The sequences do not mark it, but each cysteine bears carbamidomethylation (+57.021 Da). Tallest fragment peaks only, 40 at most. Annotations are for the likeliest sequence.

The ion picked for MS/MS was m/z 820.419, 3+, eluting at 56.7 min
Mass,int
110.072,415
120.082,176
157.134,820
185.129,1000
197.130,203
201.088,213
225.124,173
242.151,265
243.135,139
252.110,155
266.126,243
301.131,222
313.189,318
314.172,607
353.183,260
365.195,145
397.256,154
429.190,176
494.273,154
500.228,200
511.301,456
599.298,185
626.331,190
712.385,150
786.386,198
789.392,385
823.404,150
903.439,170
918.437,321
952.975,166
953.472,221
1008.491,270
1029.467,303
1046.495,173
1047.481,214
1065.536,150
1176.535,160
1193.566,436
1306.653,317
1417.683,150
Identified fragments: y3 (397.26) | y4 (511.30) | y5 (626.33) | y6 (789.39) | y7 (918.44) | y8 (1046.50) | y9 (1193.57) | y10 (1306.65) | y12^2 (786.39) | y14^2 (903.44) | y15^2 (952.98) | b2 (185.13) | b3 (314.17) | y4-17 (494.27) | y8-17 (1029.47) | y9-17 (1176.54) | y11-17 (1417.68) | y16-17^2 (1008.49) | a2 (157.13) | int(AQ(deam)) (201.09) | int(LQ) (242.15) | int(Q(deam)L) (243.14) | int(NH) (252.11) | int(HQ) (266.13) | int(YH) (301.13) | int(NHI) (365.20) | int(YHQ) (429.19) | int(AYHQ) (500.23) | Imm-H (110.07) | Imm-F (120.08) | y15^2 iso1 (953.47)
Match: LAQ(deam)LQVAYHQLFQEYDNHIK - more likely than not, 75% / LAQLQ(deam)VAYHQLFQEYDNHIK - less likely, 20%
These differ only in where the modification sits.
Source protein: NF-kappa-B essential modulator (IKBKG, Q9Y6K9) | Neutral mass: 2458.235 Da

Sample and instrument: Taxonomy: Homo sapiens. Proteins were proteolysed with trypsin. The method of fragmentation was HCD.